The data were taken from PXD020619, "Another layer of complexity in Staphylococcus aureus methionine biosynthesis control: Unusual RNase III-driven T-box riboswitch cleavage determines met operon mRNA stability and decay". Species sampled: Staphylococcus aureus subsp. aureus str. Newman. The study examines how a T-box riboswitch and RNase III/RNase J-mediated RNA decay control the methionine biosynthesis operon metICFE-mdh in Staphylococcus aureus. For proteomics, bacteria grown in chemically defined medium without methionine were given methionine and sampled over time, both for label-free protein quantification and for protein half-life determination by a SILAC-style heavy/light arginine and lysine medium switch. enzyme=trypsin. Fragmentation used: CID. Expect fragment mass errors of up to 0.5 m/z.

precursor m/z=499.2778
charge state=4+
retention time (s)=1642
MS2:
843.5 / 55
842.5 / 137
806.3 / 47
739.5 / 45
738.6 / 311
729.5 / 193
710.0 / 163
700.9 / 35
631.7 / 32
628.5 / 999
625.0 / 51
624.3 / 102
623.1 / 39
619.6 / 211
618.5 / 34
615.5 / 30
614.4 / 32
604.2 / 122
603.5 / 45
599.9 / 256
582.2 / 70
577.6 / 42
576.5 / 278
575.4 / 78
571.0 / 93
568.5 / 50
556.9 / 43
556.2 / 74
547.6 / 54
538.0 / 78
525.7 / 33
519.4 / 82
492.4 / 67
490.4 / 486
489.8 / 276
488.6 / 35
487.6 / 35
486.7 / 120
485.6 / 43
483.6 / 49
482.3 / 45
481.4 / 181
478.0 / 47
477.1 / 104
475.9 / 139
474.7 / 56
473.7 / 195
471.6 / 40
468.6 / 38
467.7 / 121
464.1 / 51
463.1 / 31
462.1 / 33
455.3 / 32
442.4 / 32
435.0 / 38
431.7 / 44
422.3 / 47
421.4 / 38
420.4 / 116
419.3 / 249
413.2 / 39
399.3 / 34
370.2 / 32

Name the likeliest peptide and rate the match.
K[Label:13C(6)15N(2)]IAVVGYGSQGHAHAQNLK[Label:13C(6)15N(2)] [99%]

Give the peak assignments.
599.9 y(11)²⁺ | 628.5 y(12)²⁺ | 710.0 y(13)²⁺ | 738.6 y(14)²⁺ | 519.4 b(5) | 576.5 b(6) | 577.6 b(6) iso1

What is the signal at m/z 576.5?
Assignment for m/z 576.5: b(6), i.e. the first 6 residues (KIAVVG), charge 1+.

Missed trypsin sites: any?
No.

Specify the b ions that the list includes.
b5 and b6.

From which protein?
Ketol-acid reductoisomerase (NADP(+)) (ilvC, A6QIQ2), residues 19 to 37.